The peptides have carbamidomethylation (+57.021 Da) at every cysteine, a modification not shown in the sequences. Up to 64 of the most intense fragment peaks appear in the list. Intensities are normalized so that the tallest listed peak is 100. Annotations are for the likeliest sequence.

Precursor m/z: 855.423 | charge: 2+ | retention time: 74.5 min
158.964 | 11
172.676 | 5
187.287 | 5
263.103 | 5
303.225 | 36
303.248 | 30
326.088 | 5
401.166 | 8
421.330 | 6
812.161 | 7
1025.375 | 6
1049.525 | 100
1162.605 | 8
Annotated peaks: 1049.525: y9 | 1162.605: y10 | 401.166: b4 | 263.103: int(DF)
Interpretation: DGIDFLPLTVDYEGR - 0.60
Observed mass: 1708.831 Da

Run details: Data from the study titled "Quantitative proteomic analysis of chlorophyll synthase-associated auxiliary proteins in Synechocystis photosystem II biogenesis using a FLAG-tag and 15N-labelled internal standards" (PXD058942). organism=Synechocystis sp. PCC 6803. The study examines how chlorophyll synthase (ChlG) associates with Ycf39 and the high-light-inducible proteins HliC and HliD during photosystem II biogenesis in Synechocystis. FLAG-tagged ChlG complexes were pulled down from thylakoid membranes and quantified by mass spectrometry against 15N-labelled artificial protein standards. The deposited runs are two replicate pulldowns from the HliC knock-out strain after a shift to high light. Experimental condition: strain: FLAG-ChlG/ΔchlG/ΔhliC; genotype: FLAG-tagged ChlG, chlG deletion, hliC knockout; material: thylakoid membranes; treatment: high light (300 µmol photons m-2 s-1); time: 2 h high light; medium: BG11; extract: anti-FLAG pulldown of FLAG-ChlG complexes. Peptides were generated by digestion with trypsin. Spectra were acquired on Q Exactive HF.